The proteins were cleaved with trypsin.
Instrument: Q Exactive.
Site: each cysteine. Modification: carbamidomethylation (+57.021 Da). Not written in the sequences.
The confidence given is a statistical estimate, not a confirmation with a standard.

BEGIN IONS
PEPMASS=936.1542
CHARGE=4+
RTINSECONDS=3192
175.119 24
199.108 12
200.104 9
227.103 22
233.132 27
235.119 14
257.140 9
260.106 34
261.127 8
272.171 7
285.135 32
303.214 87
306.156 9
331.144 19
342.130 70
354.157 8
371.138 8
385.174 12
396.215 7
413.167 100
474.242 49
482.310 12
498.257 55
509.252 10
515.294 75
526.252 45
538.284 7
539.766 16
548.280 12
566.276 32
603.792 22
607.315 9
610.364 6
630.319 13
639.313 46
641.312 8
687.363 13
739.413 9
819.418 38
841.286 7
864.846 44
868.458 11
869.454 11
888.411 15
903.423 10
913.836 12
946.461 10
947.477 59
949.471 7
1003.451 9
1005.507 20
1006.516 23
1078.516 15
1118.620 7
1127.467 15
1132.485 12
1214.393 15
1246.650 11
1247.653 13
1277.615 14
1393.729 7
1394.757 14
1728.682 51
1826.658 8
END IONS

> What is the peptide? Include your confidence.
M(+15.99)LPHAPGVQMQAIPEDAIPEES(+79.97)GDEDEEDPDKR 99%

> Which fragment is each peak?
413.167 int. PEDA | 303.214 y2 | 515.294 y4 | 342.130 int. PED | 947.477 b9 | 1728.682 y15-98 | 474.242 b9^2+ | 639.313 b12^2+ | 526.252 int. PEDAI | 864.846 y15-98^2+ | 819.418 b8 | 260.106 int. QM | 566.276 b5 | 233.132 a2 | 175.119 y1 | 603.792 b11^2+ | 227.103 int. PE | 331.144 int. MQA | 539.766 b10^2+ | 1127.467 y20-98^2+ | 888.411 y7 | 1078.516 b10 | 1277.615 b12 | 235.119 int. PH | 630.319 y5 | 913.836 y15^2+ | 1132.485 y9 | 199.108 int. PE-28 | 200.104 int. QA | 306.156 int. PHA | 261.127 b2 | 1826.658 y15 | 641.312 int. PGVQMQ | 538.284 a5 | 949.471 b18-18^2+

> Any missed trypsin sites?
1 left uncut: after K32.

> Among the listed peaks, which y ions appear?
y1, y2, y4, y5, y7, y9 and y15.

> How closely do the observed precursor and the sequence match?
The error is +0.5 ppm, given a calculated m/z of 936.1538.